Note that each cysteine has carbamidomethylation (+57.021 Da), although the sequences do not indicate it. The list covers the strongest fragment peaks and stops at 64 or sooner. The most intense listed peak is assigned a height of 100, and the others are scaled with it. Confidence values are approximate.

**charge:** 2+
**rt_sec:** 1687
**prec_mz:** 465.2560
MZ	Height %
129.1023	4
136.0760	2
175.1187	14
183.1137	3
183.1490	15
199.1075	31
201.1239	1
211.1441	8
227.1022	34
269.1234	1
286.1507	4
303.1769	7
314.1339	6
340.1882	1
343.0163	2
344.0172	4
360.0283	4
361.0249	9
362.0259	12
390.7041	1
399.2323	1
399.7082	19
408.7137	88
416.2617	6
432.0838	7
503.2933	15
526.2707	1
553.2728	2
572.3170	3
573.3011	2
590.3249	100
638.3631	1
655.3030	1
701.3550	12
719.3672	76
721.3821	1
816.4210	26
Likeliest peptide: LPESSLQR [firm, 99%]
Modifications: none; Calculated mass: 928.4978 Da; Precursor mass error: -0.4 ppm; Explained intensity: 90%; Bonds covered: 7 of 7; Protein: TBC1 domain family member 7 (TBC1D7, Q9P0N9); Protein's organism: Homo sapiens; Neutral mass: 928.497 Da
Fragment annotation:
175.1187 y1
183.1137 int. SL-H2O
183.1490 a2
199.1075 int. PE-CO
201.1239 int. SL
211.1441 b2
227.1022 int. PE
286.1507 y2-NH3
303.1769 y2
314.1339 int. PES
340.1882 b3
399.2323 y3-NH3
399.7082 y7-H2O++
408.7137 y7++
416.2617 y3
503.2933 y4
572.3170 y5-H2O
573.3011 y5-NH3
590.3249 y5
701.3550 y6-H2O
719.3672 y6
816.4210 y7

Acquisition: Species: Homo sapiens. Fragmentation: HCD.